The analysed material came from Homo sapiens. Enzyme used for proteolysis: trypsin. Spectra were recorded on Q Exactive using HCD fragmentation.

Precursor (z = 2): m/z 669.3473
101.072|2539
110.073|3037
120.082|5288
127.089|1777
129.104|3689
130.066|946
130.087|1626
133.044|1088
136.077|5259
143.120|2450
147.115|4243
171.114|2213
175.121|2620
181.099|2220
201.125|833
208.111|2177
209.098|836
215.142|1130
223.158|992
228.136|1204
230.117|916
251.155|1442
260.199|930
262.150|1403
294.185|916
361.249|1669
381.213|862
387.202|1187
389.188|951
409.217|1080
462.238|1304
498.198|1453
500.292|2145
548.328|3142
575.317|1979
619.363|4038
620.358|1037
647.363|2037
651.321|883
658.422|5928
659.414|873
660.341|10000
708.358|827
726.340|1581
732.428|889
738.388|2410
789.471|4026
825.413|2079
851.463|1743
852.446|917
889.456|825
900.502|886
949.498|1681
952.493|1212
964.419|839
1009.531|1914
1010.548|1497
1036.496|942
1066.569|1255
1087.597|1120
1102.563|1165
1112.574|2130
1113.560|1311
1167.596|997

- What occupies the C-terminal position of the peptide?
  R, arginine.

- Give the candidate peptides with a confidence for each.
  {"QPYC[Carbamidomethyl]GIAPYIR": "almost certain"}

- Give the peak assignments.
  y1 (175.121), y4 (548.328), y5 (619.363), y6 (732.428), y7 (789.471), y8 (949.498), y9 (1112.574), b3 (389.188), b2-H2O (208.111), b2-NH3 (209.098), a1 (101.072), parent-H2O^2+ (660.341), Imm-C(cam) (133.044), Imm-Y (136.077)

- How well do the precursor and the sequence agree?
  The expected m/z is 669.3372, making the error +15.1 ppm.

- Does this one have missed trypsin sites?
  Missed cleavages: none.

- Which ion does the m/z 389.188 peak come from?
  That's b3 at m/z 389.188, in other words the first 3 residues (QPY), charge 1+.